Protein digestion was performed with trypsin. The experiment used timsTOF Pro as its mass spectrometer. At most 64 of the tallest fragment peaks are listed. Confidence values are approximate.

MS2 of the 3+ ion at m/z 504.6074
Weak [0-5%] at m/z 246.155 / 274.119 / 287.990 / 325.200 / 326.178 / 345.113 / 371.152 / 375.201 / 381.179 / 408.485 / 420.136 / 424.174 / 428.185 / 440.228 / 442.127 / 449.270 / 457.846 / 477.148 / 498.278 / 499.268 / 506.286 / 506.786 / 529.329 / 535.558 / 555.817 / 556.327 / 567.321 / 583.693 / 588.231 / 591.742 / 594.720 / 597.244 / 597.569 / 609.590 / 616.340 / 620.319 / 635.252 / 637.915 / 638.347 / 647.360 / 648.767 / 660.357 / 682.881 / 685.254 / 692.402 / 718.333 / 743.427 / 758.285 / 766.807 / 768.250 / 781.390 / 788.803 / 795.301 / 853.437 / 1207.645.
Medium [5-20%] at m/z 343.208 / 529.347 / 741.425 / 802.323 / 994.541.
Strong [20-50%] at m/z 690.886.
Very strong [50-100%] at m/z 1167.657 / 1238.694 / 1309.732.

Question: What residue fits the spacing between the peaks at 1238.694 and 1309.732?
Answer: Between the peaks lies a gap of 71.038, matching alanine (A), for which the residue mass is 71.037.

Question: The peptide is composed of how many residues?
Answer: The peptide is 14 residues long.

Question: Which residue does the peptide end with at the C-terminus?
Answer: Arginine, written R.

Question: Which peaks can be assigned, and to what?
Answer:
1309.73: y12+
1238.69: y11+
1167.66: y10+
690.89: y13++
529.35: y4+
741.43: y6+
994.54: y8-NH3+
555.82: y9++
506.29: y8++
449.27: y7++
274.12: b3+
660.36: b13-H2O++

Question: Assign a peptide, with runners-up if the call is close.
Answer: MAAAGVNRPDLLQR
Estimated confidence: very strong, 99%

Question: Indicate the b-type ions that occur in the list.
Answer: b3.

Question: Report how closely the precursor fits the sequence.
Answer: With a calculated m/z of 504.6086, the error comes to -2.3 ppm.